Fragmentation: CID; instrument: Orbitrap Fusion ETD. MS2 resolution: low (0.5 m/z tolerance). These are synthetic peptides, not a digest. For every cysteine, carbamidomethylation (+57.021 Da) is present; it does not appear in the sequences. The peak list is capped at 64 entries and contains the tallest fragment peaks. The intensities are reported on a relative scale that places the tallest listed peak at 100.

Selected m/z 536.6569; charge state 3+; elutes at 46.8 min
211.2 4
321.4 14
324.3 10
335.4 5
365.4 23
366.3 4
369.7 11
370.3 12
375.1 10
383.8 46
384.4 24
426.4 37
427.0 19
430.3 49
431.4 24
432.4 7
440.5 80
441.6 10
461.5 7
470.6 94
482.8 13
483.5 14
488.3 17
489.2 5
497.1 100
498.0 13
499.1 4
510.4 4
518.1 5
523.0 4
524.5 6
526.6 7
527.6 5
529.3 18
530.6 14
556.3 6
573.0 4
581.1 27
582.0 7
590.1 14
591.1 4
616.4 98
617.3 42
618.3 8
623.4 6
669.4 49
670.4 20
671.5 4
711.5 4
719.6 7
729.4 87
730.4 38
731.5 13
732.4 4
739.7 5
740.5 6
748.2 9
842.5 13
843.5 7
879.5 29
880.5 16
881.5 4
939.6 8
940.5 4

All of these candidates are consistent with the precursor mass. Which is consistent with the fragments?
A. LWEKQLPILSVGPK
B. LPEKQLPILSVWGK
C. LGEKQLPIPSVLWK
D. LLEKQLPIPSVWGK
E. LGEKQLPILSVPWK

Option E: LGEKQLPILSVPWK.

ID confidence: high, 99%
Explained peaks:
- b6²⁺, 335.4
- y6²⁺, 365.4
- b7²⁺, 383.8
- y3, 430.3
- b8²⁺, 440.5
- y8²⁺, 470.6
- b9²⁺, 497.1
- y4, 529.3
- b5, 556.3
- b11-H2O²⁺, 581.1
- b11²⁺, 590.1
- y5, 616.4
- y5 13C, 617.3
- b6, 669.4
- b6 13C, 670.4
- y6-H2O, 711.5
- y12²⁺, 719.6
- y6, 729.4
- y6 13C, 730.4
- y13²⁺, 748.2
- y7, 842.5
- y7 13C, 843.5
- b8, 879.5
- b8 13C, 880.5
- y8, 939.6
- y8 13C, 940.5